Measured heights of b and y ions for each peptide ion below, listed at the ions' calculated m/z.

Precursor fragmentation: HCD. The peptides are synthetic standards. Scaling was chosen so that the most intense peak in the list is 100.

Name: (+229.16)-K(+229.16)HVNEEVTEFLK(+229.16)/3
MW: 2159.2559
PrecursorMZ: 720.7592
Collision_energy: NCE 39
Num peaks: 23
294.218 11 b1++
362.747 50 b2++
376.276 59 y1+
412.281 28 b3++
469.303 36 b4++
489.360 35 y2+
533.824 51 b5++
587.428 15 b1+
598.345 100 b6++
636.428 33 y3+
647.880 30 b7++
698.403 13 b8++
724.487 10 b2+
762.925 19 b9++
765.471 18 y4+
787.425 3 y11++
823.555 3 b3+
836.459 5 b10++
866.518 31 y5+
965.587 9 y6+
1094.630 3 y7+
1195.684 4 b6+
1337.715 5 y9+

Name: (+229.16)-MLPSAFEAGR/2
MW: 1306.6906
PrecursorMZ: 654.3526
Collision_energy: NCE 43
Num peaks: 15
175.119 40 y1+
232.140 8 y2+
303.178 42 y3+
361.211 100 b1+
432.220 6 y4+
474.295 51 b2+
579.289 3 y5+
650.326 7 y6+
658.380 16 b4+
729.417 34 b5+
737.358 8 y7+
834.410 49 y8+
876.485 8 b6+
947.495 14 y9+
1005.528 5 b7+

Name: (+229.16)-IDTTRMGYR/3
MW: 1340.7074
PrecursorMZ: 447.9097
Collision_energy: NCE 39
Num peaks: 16
175.119 100 y1+
338.182 5 y2+
341.676 5 y5++
343.254 19 b1+
392.200 5 y6++
395.204 31 y3+
408.742 13 b5++
442.724 81 y7++
458.281 68 b2+
474.263 3 b6++
500.237 10 y8++
502.773 17 b7++
526.244 38 y4+
559.329 17 b3+
584.305 12 b8++
660.377 6 b4+

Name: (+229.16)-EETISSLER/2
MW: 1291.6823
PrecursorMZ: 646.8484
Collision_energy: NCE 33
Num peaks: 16
175.119 100 y1+
304.162 4 y2+
359.213 25 b1+
417.246 2 y3+
488.255 21 b2+
504.278 3 y4+
589.303 21 b3+
591.310 8 y5+
702.387 17 b4+
704.394 6 y6+
789.419 11 b5+
805.441 12 y7+
876.451 17 b6+
934.484 11 y8+
989.535 7 b7+
1118.578 13 b8+

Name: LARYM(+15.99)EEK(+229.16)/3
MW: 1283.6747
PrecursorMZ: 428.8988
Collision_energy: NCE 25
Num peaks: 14
185.128 6 b2+
326.168 11 b5++
341.230 7 b3+
376.276 56 y1+
390.689 7 b6++
455.210 4 b7++
472.733 1 y5++
504.293 4 b4+
505.318 27 y2+
550.784 41 y6++
586.303 100 y7++
634.361 20 y3+
651.328 9 b5+
780.371 9 b6+

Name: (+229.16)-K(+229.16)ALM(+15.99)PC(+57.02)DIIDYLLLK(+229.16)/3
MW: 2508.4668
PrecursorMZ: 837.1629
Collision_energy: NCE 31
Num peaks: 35
294.218 1 b1++
329.736 2 b2++
376.276 54 y1+
386.278 12 b3++
459.796 38 b4++
489.360 69 y2+
508.322 1 b5++
587.428 4 b1+
588.338 9 b6++
602.444 69 y3+
645.851 88 b7++
658.465 2 b2+
702.393 67 b8++
715.528 39 y4+
758.935 49 b9++
771.549 8 b3+
796.452 9 y11++
816.449 100 b10++
878.591 39 y5+
897.980 56 b11++
918.585 22 b4+
954.522 50 b12++
993.618 63 y6+
1011.064 29 b13++
1067.606 9 b14++
1106.702 37 y7+
1175.668 1 b6+
1219.786 16 y8+
1290.695 3 b7+
1334.813 5 y9+
1403.779 3 b8+
1494.844 1 y10+
1516.863 1 b9+
1591.897 11 y11+
1631.890 1 b10+

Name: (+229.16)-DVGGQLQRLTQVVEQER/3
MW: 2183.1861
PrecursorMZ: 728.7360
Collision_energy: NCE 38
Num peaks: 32
175.119 100 y1+
304.162 7 y2+
345.197 58 b1+
432.220 45 y3+
444.266 16 b2+
501.287 15 b3+
542.309 33 b8++
551.299 1 y9++
558.308 19 b4+
561.263 16 y4+
598.851 6 b9++
629.349 4 y10++
649.375 13 b10++
660.331 25 y5+
686.367 61 b5+
693.378 7 y11++
713.404 82 b11++
759.400 22 y6+
762.938 59 b12++
799.451 26 b6+
812.473 40 b13++
813.950 2 y13++
842.460 5 y14++
870.971 19 y15++
876.994 41 b14++
887.458 15 y7+
920.505 66 y16++
927.510 13 b7+
941.023 13 b15++
988.506 25 y8+
1005.544 22 b16++
1101.590 18 y9+

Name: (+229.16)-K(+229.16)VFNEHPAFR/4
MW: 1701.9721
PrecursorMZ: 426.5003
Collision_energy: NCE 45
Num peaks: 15
175.119 100 y1+
245.642 12 y4++
294.218 48 b1++
322.187 29 y2+
343.752 61 b2++
393.224 78 y3+
417.286 46 b3++
474.308 39 b4++
490.277 93 y4+
538.829 6 b5++
587.428 18 b1+
627.336 5 y5+
686.497 6 b2+
833.565 3 b3+
947.608 7 b4+

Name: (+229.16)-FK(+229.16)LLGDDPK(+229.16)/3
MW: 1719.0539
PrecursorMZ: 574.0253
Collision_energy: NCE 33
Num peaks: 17
237.168 1 y2++
367.752 7 b2++
376.276 4 y1+
377.239 3 b1+
424.294 14 b3++
473.328 89 y2+
480.836 23 b4++
509.347 4 b5++
566.860 37 b6++
588.355 11 y3+
624.374 100 b7++
672.419 3 y8++
703.382 2 y4+
760.404 7 y5+
873.488 2 y6+
986.572 1 y7+
1247.740 2 b7+

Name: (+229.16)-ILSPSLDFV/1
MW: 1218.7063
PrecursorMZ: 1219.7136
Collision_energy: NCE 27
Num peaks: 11
343.254 32 b1+
456.338 52 b2+
543.370 100 b3+
640.423 1 b4+
677.350 31 y6+
727.455 16 b5+
764.383 12 y7+
840.539 27 b6+
877.467 8 y8+
955.566 92 b7+
1102.635 30 b8+

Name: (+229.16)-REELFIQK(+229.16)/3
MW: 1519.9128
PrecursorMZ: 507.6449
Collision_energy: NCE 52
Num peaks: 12
193.639 25 b1++
258.161 15 b2++
322.682 100 b3++
376.276 59 y1+
379.224 16 b4++
386.271 17 b1+
504.334 45 y2+
515.314 13 b2+
617.418 11 y3+
644.357 48 b3+
757.441 17 b4+
904.509 9 b5+